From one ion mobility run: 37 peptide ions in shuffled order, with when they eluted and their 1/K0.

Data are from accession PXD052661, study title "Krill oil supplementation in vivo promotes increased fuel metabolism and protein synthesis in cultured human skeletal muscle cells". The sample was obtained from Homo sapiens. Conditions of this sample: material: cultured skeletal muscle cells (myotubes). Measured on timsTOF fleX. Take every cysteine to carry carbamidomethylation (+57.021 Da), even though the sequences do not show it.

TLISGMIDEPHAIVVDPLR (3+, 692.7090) RT 43.2 min; 1/K0 = 0.907
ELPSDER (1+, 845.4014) RT 20.6 min; 1/K0 = 1.191
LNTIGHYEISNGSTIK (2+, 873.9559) RT 32.2 min; 1/K0 = 1.013
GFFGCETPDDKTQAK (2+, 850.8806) RT 17.1 min; 1/K0 = 0.990
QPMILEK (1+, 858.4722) RT 15.5 min; 1/K0 = 1.226
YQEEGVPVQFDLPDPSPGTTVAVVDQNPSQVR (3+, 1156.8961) RT 46.2 min; 1/K0 = 1.009
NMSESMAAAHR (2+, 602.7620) RT 8.3 min; 1/K0 = 0.865
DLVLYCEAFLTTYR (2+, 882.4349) RT 49.2 min; 1/K0 = 1.000
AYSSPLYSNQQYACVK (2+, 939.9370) RT 22.8 min; 1/K0 = 1.025
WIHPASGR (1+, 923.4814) RT 8.5 min; 1/K0 = 1.264
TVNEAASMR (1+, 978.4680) RT 25.1 min; 1/K0 = 1.273
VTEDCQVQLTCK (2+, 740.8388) RT 14.5 min; 1/K0 = 0.899
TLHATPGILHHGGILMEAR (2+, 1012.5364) RT 22.0 min; 1/K0 = 1.183
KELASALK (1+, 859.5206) RT 8.3 min; 1/K0 = 1.213
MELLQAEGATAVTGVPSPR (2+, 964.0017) RT 34.2 min; 1/K0 = 1.086
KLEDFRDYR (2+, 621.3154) RT 12.5 min; 1/K0 = 0.859
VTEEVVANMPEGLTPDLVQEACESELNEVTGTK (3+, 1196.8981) RT 50.8 min; 1/K0 = 1.051
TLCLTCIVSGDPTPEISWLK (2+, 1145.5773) RT 53.9 min; 1/K0 = 1.139
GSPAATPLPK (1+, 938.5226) RT 12.7 min; 1/K0 = 1.266
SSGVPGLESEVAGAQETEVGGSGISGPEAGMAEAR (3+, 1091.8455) RT 35.2 min; 1/K0 = 0.963
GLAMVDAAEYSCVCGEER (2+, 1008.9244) RT 29.9 min; 1/K0 = 1.041
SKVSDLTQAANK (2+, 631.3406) RT 10.1 min; 1/K0 = 0.859
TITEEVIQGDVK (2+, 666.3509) RT 23.1 min; 1/K0 = 0.878
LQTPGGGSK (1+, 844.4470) RT 7.5 min; 1/K0 = 1.205
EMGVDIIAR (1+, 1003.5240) RT 26.0 min; 1/K0 = 1.274
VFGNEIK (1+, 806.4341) RT 13.3 min; 1/K0 = 1.193
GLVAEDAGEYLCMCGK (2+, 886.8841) RT 32.8 min; 1/K0 = 0.988
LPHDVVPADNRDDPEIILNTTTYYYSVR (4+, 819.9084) RT 39.3 min; 1/K0 = 0.876
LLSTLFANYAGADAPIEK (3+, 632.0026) RT 42.3 min; 1/K0 = 0.875
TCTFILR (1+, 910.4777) RT 22.2 min; 1/K0 = 1.272
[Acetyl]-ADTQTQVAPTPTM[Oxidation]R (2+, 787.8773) RT 17.9 min; 1/K0 = 0.948
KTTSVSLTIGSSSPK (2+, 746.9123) RT 15.7 min; 1/K0 = 0.957
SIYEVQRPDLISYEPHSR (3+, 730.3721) RT 26.0 min; 1/K0 = 0.865
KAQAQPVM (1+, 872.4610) RT 8.6 min; 1/K0 = 1.201
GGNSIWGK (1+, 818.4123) RT 12.9 min; 1/K0 = 1.197
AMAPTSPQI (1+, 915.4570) RT 23.4 min; 1/K0 = 1.262
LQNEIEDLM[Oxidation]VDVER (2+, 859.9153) RT 32.4 min; 1/K0 = 0.971